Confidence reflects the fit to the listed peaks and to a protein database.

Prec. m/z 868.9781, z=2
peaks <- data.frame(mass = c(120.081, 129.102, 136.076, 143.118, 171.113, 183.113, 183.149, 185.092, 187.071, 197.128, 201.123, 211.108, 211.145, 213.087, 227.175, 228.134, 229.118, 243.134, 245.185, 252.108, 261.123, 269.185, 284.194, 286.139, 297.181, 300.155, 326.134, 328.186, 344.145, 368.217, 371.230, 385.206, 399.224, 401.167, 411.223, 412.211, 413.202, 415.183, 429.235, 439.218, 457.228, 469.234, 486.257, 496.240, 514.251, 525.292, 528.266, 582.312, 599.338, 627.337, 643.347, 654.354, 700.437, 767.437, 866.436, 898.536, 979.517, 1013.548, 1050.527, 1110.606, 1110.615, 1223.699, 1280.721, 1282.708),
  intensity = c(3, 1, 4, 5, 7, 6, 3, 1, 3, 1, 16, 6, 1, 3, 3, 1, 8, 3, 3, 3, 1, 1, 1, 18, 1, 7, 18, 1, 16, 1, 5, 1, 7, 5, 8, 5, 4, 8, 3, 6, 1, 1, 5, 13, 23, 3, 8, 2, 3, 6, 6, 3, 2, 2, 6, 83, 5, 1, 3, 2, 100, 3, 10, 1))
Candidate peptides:
  EVDIGIPDPTGRLEIL: 0.99
Mods: none; Molecular formula: C77H129N19O26; Calculated monoisotopic mass: 1735.9356 Da; Cleavages seen: 8 of 15; Source protein: Cell division control protein 48 (BJF96_g9658, A0A2J8CQ02); Residues: 381-396; Neutral mass: 1735.942 Da; Order not shown by the fragments: E1-V2, P7-D8, P9-T10, G11-E14
Ion assignments:
IG-28 internal	143.118
IG internal	171.113
IP-28 internal	183.149
PD-28 internal	185.092
a2	201.123
b2-18	211.108
IP internal	211.145
PD internal	213.087
y2-18	227.175
b2	229.118
LE internal	243.134
y2	245.185
IGI internal	284.194
DIG internal	286.139
b3-18	326.134
VDI internal	328.186
b3	344.145
VDIG internal	385.206
DIGI internal	399.224
a4	429.235
b4-18	439.218
b4	457.228
a5	486.257
b5-18	496.240
b5	514.251
a6	599.338
b6	627.337
PTGRLE internal	654.354
y6	700.437
y8	898.536
y10	1110.615
y11	1223.699
y12	1280.721

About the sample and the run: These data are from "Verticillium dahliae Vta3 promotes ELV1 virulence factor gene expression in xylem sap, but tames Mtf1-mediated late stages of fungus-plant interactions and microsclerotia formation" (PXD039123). Species: Verticillium dahliae JR2. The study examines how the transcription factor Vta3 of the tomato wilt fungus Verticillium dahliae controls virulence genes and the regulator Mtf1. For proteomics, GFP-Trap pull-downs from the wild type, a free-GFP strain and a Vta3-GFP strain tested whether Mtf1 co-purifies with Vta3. Sample conditions: strain: JR2; material: mycelium; medium: potato dextrose medium; time: 5 days growth; extract: GFP-Trap pull-down eluate. Enzymatic digestion was performed using trypsin. Instrument of acquisition: Q Exactive HF. Where isotope peaks gave a fragment's charge, it was converted to its singly charged m/z.